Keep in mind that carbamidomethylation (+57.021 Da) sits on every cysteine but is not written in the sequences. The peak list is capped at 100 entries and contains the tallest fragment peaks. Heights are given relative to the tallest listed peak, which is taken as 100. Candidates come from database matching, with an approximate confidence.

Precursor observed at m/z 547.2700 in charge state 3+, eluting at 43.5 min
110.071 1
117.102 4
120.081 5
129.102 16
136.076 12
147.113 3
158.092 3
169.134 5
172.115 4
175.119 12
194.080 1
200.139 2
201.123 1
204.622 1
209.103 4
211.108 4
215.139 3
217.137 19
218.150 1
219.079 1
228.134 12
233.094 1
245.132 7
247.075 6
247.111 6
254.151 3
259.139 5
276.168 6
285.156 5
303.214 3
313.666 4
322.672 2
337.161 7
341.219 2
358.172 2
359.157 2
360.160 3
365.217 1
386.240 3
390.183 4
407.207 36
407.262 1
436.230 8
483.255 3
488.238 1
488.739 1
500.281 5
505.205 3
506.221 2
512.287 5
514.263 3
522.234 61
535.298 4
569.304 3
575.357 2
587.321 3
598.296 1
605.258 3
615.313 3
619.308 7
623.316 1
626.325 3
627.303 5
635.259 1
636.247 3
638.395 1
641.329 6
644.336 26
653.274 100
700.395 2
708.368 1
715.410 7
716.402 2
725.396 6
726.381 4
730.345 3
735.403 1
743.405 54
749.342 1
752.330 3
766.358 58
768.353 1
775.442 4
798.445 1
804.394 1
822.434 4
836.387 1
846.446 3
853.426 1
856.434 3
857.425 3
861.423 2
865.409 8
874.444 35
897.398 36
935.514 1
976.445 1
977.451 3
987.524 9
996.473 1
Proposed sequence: KTGVNSGVMLMN(deam)MTR
Match confidence: 99%
Mods: deamidation on N12
Formula: C66H118N20O22S3
Mass error: -0.6 ppm
Matched intensity: 73%
Cleavages seen: 10 of 14
Order not fixed by the main ion series: K1-V4, S6-G7
Peak identities: 158.092 -> y1-NH3; 175.119 -> y1; 217.137 -> int. ML-CO; 219.079 -> int. MN(deam)-CO; 233.094 -> int. MT; 245.132 -> int. ML; 247.075 -> int. MN(deam); 259.139 -> y2-NH3; 276.168 -> y2; 285.156 -> b6-H2O^2+; 313.666 -> b7-H2O^2+; 322.672 -> b7^2+; 358.172 -> int. GVNS; 360.160 -> int. LMN(deam); 386.240 -> b4; 390.183 -> y3-NH3; 407.207 -> y3; 483.255 -> b5-NH3; 500.281 -> b5; 505.205 -> y4-NH3; 522.234 -> y4; 569.304 -> b6-H2O; 626.325 -> b7-H2O; 635.259 -> y5-H2O; 636.247 -> y5-NH3; 644.336 -> b7; 653.274 -> y5; 715.410 -> a8; 725.396 -> b8-H2O; 726.381 -> b8-NH3; 743.405 -> b8; 766.358 -> y6; 846.446 -> a9; 856.434 -> b9-H2O; 857.425 -> b9-NH3; 874.444 -> b9; 897.398 -> y7; 987.524 -> b10; 996.473 -> y8

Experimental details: Organism of origin: Homo sapiens. Fragmentation type: HCD.